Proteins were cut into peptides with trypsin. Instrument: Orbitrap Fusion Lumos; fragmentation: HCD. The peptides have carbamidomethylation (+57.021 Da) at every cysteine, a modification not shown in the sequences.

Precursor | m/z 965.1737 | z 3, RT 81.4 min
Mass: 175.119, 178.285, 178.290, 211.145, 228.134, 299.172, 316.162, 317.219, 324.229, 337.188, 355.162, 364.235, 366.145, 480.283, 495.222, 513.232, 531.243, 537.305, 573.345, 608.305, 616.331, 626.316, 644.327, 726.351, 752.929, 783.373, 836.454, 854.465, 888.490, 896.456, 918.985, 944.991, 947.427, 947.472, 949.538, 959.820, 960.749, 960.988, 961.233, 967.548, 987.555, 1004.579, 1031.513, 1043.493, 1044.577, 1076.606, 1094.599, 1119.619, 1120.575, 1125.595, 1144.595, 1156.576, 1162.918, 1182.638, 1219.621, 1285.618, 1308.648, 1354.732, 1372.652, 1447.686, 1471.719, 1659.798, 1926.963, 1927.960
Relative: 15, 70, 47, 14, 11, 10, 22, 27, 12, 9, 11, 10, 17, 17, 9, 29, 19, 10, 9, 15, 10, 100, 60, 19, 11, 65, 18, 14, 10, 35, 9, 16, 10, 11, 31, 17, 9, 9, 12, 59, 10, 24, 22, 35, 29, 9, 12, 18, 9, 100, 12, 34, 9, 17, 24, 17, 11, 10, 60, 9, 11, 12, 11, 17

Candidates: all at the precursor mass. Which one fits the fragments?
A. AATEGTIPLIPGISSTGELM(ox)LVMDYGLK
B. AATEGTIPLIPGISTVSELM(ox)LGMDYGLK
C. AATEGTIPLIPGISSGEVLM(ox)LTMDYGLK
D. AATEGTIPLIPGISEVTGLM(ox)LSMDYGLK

Option B, AATEGTIPLIPGISTVSELM(ox)LGMDYGLK. b and y ions with a match: 10 for A, 17 for B, 10 for C and 10 for D.

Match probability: 0.99
Peak annotations: 211.145 -> internal-IP; 317.219 -> y3; 324.229 -> internal-IPL; 355.162 -> b4-H2O; 480.283 -> y4; 513.232 -> b6-H2O; 531.243 -> b6; 616.331 -> a7; 626.316 -> b7-H2O; 644.327 -> b7; 726.351 -> y6; 783.373 -> y7; 836.454 -> b9-H2O; 854.465 -> b9; 896.456 -> y8; 949.538 -> b10-H2O; 967.548 -> b10; 1043.493 -> y9; 1125.595 -> y21^2; 1156.576 -> y10; 1285.618 -> y11; 1308.648 -> y12-CH4SO; 1372.652 -> y12; 1471.719 -> y13; 1659.798 -> y15; 1926.963 -> y18; 1927.960 -> y18 13C